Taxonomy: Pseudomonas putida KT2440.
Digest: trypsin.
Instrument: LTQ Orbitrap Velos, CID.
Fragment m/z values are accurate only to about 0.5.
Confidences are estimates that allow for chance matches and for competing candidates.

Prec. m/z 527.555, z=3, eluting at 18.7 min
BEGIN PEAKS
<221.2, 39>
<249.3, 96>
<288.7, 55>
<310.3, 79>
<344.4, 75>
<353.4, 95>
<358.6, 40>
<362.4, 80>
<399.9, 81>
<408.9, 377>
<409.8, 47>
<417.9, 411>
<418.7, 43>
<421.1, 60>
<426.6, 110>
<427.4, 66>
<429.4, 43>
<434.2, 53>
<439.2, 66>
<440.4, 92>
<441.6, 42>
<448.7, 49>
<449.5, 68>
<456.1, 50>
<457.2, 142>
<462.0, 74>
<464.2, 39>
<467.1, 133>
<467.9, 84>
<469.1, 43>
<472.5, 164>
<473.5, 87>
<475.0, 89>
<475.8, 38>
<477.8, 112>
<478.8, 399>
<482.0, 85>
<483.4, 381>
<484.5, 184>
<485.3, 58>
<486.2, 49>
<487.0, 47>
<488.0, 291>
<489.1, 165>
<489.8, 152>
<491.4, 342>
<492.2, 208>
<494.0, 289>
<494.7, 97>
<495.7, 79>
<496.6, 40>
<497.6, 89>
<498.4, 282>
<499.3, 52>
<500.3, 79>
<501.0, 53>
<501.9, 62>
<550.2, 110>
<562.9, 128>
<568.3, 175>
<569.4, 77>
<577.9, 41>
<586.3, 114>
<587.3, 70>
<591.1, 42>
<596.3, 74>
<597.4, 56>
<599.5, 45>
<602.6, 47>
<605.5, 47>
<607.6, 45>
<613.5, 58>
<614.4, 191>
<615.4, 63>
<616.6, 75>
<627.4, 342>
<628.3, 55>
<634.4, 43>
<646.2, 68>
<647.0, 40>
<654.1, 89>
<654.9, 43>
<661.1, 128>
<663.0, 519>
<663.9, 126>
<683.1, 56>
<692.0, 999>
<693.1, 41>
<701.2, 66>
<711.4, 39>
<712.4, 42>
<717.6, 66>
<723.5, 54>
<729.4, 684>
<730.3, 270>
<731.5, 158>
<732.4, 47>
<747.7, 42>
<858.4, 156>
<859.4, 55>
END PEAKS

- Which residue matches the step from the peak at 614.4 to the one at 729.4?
  Spacing 115.0 -> aspartate (D), residue mass 115.0.

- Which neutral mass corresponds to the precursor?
  The value is 1579.643 Da, the product of (m/z − 1.00728) and 3.

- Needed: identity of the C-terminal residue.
  Threonine, T.

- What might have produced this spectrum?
  DRVNEDEHEEAHT
Posterior probability: 99%

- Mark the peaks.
  353.4 is y(6)-H2O^2 or b(3)-H2O | 426.6 is y(7)^2 | 457.2 is y(4) | 498.4 is b(8)^2 | 562.9 is b(9)^2 | 568.3 is y(5)-H2O | 569.4 is y(5)-H2O iso1 | 586.3 is y(5) | 614.4 is b(5) | 615.4 is b(5) iso1 | 627.4 is b(10)^2 | 663.0 is b(11)^2 | 729.4 is b(6) | 730.3 is b(6) iso1 | 858.4 is b(7) | 859.4 is b(7) iso1

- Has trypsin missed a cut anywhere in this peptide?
  Missed after R2; count 1.

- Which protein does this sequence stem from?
  Integration host factor subunit beta (ihfB, P0A128), residues 88 to 100.